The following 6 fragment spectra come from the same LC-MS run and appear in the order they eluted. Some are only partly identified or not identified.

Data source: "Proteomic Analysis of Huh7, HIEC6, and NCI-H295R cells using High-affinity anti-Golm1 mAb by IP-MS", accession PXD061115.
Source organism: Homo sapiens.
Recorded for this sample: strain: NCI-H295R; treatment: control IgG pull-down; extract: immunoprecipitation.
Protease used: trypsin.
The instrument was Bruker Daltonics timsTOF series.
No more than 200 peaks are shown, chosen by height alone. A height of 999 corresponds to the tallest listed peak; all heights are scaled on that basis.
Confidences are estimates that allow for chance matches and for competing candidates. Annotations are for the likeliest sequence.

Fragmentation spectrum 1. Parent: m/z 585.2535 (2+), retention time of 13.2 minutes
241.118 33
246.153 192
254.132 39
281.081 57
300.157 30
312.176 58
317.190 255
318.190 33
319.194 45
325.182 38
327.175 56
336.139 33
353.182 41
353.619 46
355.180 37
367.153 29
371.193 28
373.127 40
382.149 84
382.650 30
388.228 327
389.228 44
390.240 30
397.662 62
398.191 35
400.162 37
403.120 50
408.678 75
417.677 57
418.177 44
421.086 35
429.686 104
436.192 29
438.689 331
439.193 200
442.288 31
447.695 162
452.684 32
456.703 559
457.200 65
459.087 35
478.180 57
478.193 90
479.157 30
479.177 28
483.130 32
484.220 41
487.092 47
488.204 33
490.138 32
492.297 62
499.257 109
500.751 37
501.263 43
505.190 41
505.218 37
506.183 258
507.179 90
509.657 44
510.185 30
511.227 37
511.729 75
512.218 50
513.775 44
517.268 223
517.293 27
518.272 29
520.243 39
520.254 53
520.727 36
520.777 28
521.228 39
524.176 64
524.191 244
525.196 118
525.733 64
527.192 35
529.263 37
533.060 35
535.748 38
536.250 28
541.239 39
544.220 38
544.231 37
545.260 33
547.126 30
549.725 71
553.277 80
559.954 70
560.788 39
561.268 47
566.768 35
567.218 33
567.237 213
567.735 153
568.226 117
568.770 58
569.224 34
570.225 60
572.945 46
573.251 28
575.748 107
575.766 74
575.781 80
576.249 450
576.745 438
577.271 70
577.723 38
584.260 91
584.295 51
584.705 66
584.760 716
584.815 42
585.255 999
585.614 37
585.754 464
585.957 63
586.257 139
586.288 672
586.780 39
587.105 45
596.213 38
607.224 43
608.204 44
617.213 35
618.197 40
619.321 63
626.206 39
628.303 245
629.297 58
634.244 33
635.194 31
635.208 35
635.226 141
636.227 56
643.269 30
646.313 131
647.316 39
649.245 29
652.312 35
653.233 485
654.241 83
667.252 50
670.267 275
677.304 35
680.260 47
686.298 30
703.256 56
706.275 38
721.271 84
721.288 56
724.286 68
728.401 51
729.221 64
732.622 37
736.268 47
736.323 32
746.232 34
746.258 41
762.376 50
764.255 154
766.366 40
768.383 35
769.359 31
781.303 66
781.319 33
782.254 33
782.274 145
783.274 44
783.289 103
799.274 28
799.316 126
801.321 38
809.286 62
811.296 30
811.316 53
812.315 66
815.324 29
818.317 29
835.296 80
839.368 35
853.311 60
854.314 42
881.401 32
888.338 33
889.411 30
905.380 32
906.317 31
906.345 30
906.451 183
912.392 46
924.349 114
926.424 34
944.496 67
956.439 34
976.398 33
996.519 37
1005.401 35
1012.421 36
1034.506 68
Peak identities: y2 = 246.153 | y3 = 317.190 | y4 = 388.228 | y5 = 517.268 | y6 = 646.313 | y7 = 799.316 | y7^2 = 400.162 | y8 = 912.392 | y8^2 = 456.703 | y9^2 = 520.727 | b3 = 371.193 | b4 = 524.191 | b5 = 653.233 | b6 = 782.274 | b7 = 853.311 | b8 = 924.349 | y5-H2O = 499.257 | y6-H2O = 628.303 | y7-H2O = 781.303 | y8-H2O^2 = 447.695 | y9-H2O^2 = 511.729 | y9-NH3^2 = 512.218 | b3-H2O = 353.182 | b4-H2O = 506.183 | b5-H2O = 635.226 | b6-H2O = 764.255 | b7-H2O = 835.296 | b8-H2O = 906.345 | prec-H2O^2 = 576.249 | prec^2 = 585.255 | int. E[Cation:Al]EEA = 483.130 | y4 isotope = 389.228 | y5 isotope = 518.272 | y9^2 isotope = 521.228 | b4 isotope = 525.196 | prec-H2O^2 isotope = 576.745 | prec^2 isotope = 585.754 | prec^2 2nd isotope = 586.257 | b5-H2O isotope = 636.227 | y6 isotope = 647.316 | b5 isotope = 654.241 | b6 isotope = 783.274 | b7 isotope = 854.314
Proposed peptide: EQLEEEAAAR with an aluminium ion in place of three protons (+23.958 Da); the site is not settled (fairly confident, 90%)

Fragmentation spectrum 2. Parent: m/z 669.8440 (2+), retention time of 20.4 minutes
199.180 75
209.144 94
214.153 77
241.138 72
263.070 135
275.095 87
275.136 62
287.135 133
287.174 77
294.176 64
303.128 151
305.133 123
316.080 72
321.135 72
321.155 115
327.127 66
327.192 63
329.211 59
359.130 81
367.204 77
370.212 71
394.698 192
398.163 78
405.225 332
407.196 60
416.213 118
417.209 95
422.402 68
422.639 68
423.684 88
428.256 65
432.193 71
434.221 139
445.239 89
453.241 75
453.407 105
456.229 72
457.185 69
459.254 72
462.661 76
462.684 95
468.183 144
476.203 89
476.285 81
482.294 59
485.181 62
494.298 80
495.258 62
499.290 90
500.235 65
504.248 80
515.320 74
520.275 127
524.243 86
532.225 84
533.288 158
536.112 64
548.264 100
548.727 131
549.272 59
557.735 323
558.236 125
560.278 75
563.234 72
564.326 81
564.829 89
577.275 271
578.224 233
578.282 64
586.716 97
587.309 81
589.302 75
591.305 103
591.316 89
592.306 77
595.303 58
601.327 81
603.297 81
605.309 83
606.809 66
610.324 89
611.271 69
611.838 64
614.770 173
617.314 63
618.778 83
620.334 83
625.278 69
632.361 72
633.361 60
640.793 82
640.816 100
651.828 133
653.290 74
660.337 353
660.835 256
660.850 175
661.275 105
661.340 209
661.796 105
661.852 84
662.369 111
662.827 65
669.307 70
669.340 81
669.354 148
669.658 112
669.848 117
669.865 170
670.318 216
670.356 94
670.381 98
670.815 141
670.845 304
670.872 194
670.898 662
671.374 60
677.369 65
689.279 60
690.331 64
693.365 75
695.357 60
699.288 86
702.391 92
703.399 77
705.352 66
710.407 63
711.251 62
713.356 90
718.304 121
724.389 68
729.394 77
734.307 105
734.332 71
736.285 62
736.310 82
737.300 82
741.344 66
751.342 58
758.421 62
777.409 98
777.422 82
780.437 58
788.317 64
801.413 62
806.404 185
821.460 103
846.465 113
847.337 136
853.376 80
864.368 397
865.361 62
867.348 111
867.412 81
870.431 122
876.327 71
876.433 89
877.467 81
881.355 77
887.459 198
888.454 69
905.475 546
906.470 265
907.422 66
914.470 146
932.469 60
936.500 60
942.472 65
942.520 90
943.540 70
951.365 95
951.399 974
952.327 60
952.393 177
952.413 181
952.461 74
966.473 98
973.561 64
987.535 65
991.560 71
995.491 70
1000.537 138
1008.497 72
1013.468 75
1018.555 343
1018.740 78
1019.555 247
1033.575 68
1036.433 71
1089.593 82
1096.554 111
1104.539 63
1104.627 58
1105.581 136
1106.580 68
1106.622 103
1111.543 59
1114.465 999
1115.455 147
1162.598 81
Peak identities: y4 = 321.135 | y5 = 434.221 | y6 = 533.288 | b4 = 520.275 | b5 = 591.316 | b6 = 705.352 | b7 = 806.404 | b8 = 905.475 | b8^2 = 453.241 | b9 = 1018.555 | b10 = 1105.581 | b11 = 1162.598 | b12^2 = 610.324 | y4-H2O = 303.128 | y5-H2O = 416.213 | y9-H2O = 801.413 | b7-H2O^2 = 394.698 | b8-H2O = 887.459 | b9-H2O = 1000.537 | prec-H2O^2 = 660.850 | prec^2 = 669.848 | int. ANT = 287.135 | b9 isotope = 1019.555 | b10 isotope = 1106.580
Proposed peptide: KDLYANTVLSGGT (confident, 99%)
Modifications: none; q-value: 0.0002; Cleavage: one end was not made by the enzyme; Order not fixed by the main ion series: K1-Y4

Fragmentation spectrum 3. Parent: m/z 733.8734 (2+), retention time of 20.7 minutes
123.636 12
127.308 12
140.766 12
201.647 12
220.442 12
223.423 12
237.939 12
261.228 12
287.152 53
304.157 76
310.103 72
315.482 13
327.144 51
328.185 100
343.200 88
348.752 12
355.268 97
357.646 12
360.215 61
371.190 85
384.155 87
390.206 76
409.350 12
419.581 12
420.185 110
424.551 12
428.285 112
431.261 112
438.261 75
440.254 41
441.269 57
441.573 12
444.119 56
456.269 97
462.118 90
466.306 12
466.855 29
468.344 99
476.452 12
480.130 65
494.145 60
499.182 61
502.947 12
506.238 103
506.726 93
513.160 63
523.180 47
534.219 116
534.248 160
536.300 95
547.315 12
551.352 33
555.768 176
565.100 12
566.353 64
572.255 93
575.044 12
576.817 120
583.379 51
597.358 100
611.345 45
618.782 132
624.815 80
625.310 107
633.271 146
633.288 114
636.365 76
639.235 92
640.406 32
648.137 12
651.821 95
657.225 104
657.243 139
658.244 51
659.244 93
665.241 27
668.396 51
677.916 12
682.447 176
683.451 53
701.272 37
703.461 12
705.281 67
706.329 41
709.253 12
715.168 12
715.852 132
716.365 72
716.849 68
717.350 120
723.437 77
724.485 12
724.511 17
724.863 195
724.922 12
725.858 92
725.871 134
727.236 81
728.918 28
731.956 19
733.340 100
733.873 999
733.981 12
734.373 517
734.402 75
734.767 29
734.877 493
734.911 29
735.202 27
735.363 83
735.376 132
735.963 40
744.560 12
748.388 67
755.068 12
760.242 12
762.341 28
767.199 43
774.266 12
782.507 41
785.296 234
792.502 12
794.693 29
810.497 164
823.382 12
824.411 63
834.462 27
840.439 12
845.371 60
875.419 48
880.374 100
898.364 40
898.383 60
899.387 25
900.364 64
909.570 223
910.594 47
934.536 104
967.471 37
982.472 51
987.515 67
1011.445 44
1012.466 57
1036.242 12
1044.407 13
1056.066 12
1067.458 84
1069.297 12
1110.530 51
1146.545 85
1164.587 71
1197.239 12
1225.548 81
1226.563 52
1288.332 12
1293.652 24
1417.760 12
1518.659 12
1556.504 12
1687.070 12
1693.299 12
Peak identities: y2 = 304.157 | y5 = 657.243 | y6 = 785.296 | y7 = 898.383 | y8 = 1011.445 | y8^2 = 506.238 | y9 = 1110.530 | y9^2 = 555.768 | y10 = 1225.548 | b6 = 682.447 | b7 = 810.497 | b8 = 909.570 | y5-H2O = 639.235 | y6-H2O^2 = 384.155 | y7-H2O = 880.374 | b4-H2O = 438.261 | b5-H2O = 551.352 | b7-H2O = 792.502 | b10-NH3 = 1146.545 | a7 = 782.507 | prec-H2O^2 = 724.863 | prec^2 = 733.873 | int. DVL = 328.185 | int. DVLL = 441.269 | y5 isotope = 658.244 | b6 isotope = 683.451 | prec^2 isotope = 734.373 | prec^2 2nd isotope = 734.877 | y7 isotope = 899.387
Proposed peptide: LKDVLLQVDDER with an aluminium ion in place of three protons (+23.958 Da) (unlocalised) (fairly confident, 90%)

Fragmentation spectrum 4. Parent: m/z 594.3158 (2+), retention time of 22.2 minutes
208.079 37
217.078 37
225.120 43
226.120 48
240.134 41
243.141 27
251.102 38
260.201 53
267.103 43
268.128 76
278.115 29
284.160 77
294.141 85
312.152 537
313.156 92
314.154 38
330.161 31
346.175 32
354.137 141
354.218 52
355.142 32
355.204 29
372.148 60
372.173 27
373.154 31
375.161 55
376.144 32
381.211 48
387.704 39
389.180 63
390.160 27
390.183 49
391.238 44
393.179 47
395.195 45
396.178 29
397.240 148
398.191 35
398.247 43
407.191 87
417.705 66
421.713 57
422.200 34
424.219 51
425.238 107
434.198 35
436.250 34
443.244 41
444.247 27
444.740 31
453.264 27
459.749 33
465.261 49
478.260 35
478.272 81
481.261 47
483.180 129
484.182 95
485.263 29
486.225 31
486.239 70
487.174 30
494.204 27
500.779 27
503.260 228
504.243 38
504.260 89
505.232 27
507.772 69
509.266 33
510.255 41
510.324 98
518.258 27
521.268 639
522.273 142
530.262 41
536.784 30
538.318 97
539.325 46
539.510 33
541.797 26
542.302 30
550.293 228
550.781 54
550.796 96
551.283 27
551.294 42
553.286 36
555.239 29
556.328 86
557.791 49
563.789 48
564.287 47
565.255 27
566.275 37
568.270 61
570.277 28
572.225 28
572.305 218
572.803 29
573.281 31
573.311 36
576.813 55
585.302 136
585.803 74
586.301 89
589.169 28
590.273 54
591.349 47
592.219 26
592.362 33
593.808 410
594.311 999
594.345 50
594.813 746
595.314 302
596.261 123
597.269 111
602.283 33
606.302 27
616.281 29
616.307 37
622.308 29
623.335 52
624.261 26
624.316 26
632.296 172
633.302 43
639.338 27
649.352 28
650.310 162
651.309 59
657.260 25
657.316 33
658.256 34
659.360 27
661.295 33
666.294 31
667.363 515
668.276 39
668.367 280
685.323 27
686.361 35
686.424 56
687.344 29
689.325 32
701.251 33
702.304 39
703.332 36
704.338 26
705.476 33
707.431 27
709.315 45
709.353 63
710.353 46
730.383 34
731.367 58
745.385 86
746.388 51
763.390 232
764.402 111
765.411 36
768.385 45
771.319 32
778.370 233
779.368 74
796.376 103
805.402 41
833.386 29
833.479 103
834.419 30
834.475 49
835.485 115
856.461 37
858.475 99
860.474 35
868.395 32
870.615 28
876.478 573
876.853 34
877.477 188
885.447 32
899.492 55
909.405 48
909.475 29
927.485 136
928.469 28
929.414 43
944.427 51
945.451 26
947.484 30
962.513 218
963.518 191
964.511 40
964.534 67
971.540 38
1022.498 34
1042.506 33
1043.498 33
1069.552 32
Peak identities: y3 = 424.219 | y4 = 521.268 | y5 = 650.310 | y6 = 763.390 | y7 = 876.478 | b3 = 312.152 | b4 = 425.238 | b5 = 538.318 | b6 = 667.363 | b8 = 927.485 | y3-NH3 = 407.191 | y4-H2O = 503.260 | y4-NH3 = 504.243 | y5-H2O = 632.296 | y6-H2O = 745.385 | y7-H2O = 858.475 | y8-H2O = 971.540 | y9-NH3 = 1069.552 | b3-H2O = 294.141 | b6-H2O = 649.352 | b8-H2O = 909.475 | a3 = 284.160 | a4 = 397.240 | a5 = 510.324 | prec-H2O^2 = 585.302 | prec^2 = 594.311 | b3 isotope = 313.156 | a4 isotope = 398.247 | y4-H2O isotope = 504.260 | y4 isotope = 522.273 | b5 isotope = 539.325 | prec-H2O^2 isotope = 585.803 | prec-H2O^2 2nd isotope = 586.301 | prec^2 isotope = 594.813 | prec^2 2nd isotope = 595.314 | y5-H2O isotope = 633.302 | y5 isotope = 651.309 | b6 isotope = 668.367 | y6-H2O isotope = 746.388 | y7 isotope = 877.477
Proposed peptide: TD[Dehydrated]LLLEPYNK (tentative, 45%) / T[Dehydrated]DLLLEPYNK (tentative, 40%)
These differ only in where the modification sits.

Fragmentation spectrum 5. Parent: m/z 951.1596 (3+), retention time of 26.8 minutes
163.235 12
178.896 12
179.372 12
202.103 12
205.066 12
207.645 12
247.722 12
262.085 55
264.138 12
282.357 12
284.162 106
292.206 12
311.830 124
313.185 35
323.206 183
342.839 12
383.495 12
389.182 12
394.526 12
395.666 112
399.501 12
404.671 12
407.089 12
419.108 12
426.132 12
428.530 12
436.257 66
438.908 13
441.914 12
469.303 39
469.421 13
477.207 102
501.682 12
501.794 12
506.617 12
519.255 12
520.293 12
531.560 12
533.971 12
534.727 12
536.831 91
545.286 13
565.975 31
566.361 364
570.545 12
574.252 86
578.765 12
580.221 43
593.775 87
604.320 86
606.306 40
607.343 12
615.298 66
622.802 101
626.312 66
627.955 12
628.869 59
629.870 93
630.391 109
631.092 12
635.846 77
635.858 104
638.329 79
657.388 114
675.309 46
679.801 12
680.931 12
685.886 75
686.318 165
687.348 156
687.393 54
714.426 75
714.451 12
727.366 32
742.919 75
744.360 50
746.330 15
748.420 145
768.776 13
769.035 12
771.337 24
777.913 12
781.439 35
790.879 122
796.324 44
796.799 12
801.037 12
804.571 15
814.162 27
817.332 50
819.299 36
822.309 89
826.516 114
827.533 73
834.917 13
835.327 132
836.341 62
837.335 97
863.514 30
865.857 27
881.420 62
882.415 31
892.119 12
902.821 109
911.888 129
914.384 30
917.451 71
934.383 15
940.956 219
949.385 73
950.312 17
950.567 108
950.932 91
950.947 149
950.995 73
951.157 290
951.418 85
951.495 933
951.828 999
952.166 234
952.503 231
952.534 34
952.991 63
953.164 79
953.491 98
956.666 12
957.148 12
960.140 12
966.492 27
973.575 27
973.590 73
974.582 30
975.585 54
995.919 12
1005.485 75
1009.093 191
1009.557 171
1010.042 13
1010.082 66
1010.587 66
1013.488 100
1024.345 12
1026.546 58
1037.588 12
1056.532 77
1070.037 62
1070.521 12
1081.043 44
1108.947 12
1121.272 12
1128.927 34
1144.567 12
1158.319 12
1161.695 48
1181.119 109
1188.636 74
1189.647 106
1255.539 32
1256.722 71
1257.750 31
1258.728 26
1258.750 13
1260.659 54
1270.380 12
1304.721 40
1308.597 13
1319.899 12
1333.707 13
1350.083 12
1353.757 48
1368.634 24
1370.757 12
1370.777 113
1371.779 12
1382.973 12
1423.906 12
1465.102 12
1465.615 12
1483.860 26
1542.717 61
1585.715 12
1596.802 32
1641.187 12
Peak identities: y4 = 469.303 | y5 = 566.361 | y7 = 826.516 | y8 = 973.590 | y9^2 = 536.831 | y11 = 1256.722 | y11^2 = 628.869 | y12^2 = 657.388 | y13 = 1370.777 | y13^2 = 685.886 | y14 = 1483.860 | y16^2 = 863.514 | y19^2 = 1009.093 | b2 = 262.085 | b4 = 477.207 | b5 = 574.252 | b6 = 675.309 | b7 = 835.327 | b11 = 1255.539 | b12 = 1368.634 | b19^2 = 1013.488 | b20^2 = 1070.037 | y13-NH3 = 1353.757 | b7-H2O = 817.332 | b8-H2O = 914.384 | b17-H2O^2 = 881.420 | int. SKP = 313.185 | int. PPK = 323.206 | int. PPELLG = 607.343 | y13 isotope = 1371.779
Proposed peptide: TC[Carbamidomethyl]SKPTC[Carbamidomethyl]PPPELLGGPSVFIFPPKPK (confident, 99%)
Modifications: carbamidomethylation on C2 and carbamidomethylation on C7; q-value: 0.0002; Cleavage: one end was not made by the enzyme; Order not fixed by the main ion series: T1-C2, S3-K4, P16-S17, P23-K26

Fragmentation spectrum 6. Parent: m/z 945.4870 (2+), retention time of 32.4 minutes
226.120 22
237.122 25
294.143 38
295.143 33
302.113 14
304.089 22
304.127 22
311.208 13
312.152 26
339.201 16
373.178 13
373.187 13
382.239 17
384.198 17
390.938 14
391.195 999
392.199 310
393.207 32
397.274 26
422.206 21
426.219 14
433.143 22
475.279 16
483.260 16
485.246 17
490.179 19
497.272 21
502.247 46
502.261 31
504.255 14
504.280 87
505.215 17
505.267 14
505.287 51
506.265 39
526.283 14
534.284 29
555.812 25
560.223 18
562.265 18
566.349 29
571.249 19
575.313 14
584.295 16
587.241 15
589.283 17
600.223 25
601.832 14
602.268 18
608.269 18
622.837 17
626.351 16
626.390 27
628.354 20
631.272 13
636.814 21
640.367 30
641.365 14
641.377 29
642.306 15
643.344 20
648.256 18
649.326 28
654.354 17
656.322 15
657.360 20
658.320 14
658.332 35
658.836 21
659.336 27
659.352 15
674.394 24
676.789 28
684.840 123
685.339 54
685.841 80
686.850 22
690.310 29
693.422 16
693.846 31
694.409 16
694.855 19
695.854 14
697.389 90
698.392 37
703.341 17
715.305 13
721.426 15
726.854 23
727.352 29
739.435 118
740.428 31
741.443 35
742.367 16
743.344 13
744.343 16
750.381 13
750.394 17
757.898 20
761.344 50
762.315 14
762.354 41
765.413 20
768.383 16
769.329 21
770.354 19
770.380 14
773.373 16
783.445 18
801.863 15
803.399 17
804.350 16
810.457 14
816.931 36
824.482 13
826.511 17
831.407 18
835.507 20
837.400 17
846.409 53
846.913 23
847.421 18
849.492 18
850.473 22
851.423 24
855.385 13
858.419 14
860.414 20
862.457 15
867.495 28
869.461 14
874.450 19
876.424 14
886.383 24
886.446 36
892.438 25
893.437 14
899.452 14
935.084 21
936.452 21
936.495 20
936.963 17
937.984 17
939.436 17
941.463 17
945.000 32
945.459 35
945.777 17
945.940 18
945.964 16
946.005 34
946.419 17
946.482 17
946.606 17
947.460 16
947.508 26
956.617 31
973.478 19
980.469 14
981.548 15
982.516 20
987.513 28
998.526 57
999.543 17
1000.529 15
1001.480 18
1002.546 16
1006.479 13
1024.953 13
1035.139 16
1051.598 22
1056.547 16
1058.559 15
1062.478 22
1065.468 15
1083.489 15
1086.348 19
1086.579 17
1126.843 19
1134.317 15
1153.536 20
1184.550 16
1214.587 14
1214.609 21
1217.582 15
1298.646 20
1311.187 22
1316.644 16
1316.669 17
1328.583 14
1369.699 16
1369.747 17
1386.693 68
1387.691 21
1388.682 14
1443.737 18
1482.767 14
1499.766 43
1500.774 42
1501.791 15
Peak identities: y2 = 237.122 | y3 = 294.143 | y4 = 391.195 | y5 = 504.280 | y6 = 575.313 | y9 = 892.438 | b4 = 397.274 | b6 = 640.367 | b7 = 739.435 | b8 = 810.457 | b9 = 867.495 | b10 = 998.526 | b12 = 1214.609 | b14 = 1386.693 | b15 = 1499.766 | y4-H2O = 373.187 | y11-H2O = 1062.478 | b7-H2O = 721.426 | b9-H2O = 849.492 | b9-NH3 = 850.473 | b13-NH3 = 1298.646 | b15-NH3 = 1482.767 | prec-H2O^2 = 936.495 | int. PGA = 226.120 | int. ALPG = 339.201 | y4 isotope = 392.199 | y4 2nd isotope = 393.207 | y5 isotope = 505.287 | b6 isotope = 641.365 | y9 isotope = 893.437 | b14 isotope = 1387.691 | b14 2nd isotope = 1388.682 | b15 isotope = 1500.774
Proposed peptide: IIGLDQVAGMSETALPGAF (confident, 99%)
Modifications: none; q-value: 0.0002; Cleavage: one end was not made by the enzyme; Order not fixed by the main ion series: I1-L4, D5-Q6, S11-E12, A18-F19